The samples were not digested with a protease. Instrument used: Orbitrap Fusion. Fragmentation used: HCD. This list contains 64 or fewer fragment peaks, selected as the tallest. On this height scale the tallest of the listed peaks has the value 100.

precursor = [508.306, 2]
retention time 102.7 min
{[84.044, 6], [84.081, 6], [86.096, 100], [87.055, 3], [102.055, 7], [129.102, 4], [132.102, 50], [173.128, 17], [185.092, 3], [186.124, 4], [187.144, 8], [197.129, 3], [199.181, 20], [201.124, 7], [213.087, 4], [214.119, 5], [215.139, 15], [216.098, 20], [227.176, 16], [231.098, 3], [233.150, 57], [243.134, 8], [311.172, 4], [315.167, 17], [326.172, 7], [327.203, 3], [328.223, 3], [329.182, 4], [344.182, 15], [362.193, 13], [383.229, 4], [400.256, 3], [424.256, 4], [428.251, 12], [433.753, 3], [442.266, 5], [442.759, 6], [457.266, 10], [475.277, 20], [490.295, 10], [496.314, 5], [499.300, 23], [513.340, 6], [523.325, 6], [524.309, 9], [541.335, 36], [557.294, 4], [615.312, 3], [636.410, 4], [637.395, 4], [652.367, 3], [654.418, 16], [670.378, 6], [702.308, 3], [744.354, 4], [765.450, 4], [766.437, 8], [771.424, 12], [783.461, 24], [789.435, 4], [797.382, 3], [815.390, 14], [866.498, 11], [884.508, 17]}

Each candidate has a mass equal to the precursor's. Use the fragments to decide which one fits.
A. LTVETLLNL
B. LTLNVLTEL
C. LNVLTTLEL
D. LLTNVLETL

Answer: D
A count of matched b and y ions gives 3 for A, 9 for B, 5 for C and 12 for D.

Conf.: 0.99
Identified fragments: y1 at 132.102, y2 at 233.150, y3 at 362.193, y4 at 475.277, y7 at 789.435, b2 at 227.176, b3 at 328.223, b4 at 442.266, b5 at 541.335, b6 at 654.418, b7 at 783.461, b8 at 884.508, y2-H2O at 215.139, y3-H2O at 344.182, y4-H2O at 457.266, y6-H2O at 670.378, y7-H2O at 771.424, b4-H2O at 424.256, b5-H2O at 523.325, b5-NH3 at 524.309, b6-H2O at 636.410, b6-NH3 at 637.395, b7-H2O at 765.450, b7-NH3 at 766.437, b8-H2O at 866.498, a2 at 199.181, a5 at 513.340, precursor-H2O 2+ at 499.300, internal-NV-CO at 186.124, internal-ET-H2O at 213.087, internal-NV at 214.119, internal-TN at 216.098, internal-ET at 231.098, internal-LE at 243.134, internal-LTN-H2O at 311.172, internal-TNV at 315.167, internal-NVL at 327.203, internal-LTN at 329.182, internal-LTNV at 428.251, Imm-E-H2O at 84.044, Imm-L/I at 86.096, Imm-N at 87.055, Imm-E at 102.055